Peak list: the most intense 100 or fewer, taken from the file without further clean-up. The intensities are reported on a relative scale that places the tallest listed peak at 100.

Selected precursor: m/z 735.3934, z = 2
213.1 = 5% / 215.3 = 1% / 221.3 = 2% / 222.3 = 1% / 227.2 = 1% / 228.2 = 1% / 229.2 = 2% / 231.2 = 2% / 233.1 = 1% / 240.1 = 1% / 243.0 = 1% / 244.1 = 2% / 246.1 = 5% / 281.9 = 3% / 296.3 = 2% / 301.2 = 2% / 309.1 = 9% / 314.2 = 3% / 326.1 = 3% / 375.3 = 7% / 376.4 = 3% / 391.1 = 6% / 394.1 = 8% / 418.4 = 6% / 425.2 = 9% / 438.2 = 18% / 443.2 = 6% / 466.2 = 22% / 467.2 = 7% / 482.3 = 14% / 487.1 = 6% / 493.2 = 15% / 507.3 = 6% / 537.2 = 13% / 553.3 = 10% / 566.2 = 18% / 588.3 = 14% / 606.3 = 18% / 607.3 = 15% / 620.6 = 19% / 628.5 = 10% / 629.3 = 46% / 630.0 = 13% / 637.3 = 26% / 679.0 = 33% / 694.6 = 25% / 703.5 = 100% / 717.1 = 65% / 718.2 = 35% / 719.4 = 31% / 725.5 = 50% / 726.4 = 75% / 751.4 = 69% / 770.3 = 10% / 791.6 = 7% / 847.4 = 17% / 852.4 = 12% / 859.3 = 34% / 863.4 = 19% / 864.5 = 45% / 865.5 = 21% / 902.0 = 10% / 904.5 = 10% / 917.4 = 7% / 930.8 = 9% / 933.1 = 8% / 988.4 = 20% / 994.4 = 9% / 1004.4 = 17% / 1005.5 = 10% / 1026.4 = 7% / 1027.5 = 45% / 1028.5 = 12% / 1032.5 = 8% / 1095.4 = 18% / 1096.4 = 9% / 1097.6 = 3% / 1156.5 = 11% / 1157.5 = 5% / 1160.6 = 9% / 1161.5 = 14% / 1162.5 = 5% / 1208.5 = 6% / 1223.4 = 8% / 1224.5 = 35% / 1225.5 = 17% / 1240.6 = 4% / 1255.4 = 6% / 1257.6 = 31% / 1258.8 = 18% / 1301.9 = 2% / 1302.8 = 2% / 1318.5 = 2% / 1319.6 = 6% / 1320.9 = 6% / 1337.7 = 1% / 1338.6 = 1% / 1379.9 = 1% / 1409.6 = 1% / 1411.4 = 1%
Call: VITEYLNAQESAK(+4.03) (confidence 0.99)
PTMs: a SILAC label on K13
Formula: C64H100[2H]4N16O23
Calculated monoisotopic mass: 1468.7711 Da
Matched intensity: 40%
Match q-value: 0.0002
Species: Homo sapiens
Precursor neutral mass: 1468.772 Da
Matched peaks:
ion	m/z
y3	309.1
y4	438.2
y5	566.2
y6	637.3
y7	751.4
y8	864.5
y9	1027.5
y10	1156.5
y11	1257.6
y11++	629.3
b2	213.1
b3	314.2
b4	443.2
b5	606.3
b8	904.5
b9	1032.5
b10	1161.5
b12	1319.6
y8-NH3	847.4
y11-NH3	1240.6
b3-H2O	296.3
b4-H2O	425.2
b5-H2O	588.3
prec-H2O++	726.4
y8 M+1	865.5
y9 M+1	1028.5
y10 M+1	1157.5
b10 M+1	1162.5
y11 M+1	1258.8

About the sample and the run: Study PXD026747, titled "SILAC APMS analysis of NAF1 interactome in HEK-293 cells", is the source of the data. Organism(s): Homo sapiens. Sample conditions: strain: Flp-In T-REx 293; material: cells; time: 3 h induction. The digest was prepared with trypsin. The instrument in this experiment was LTQ Orbitrap Elite. Fragment masses are of low resolution, good to about 0.5 m/z.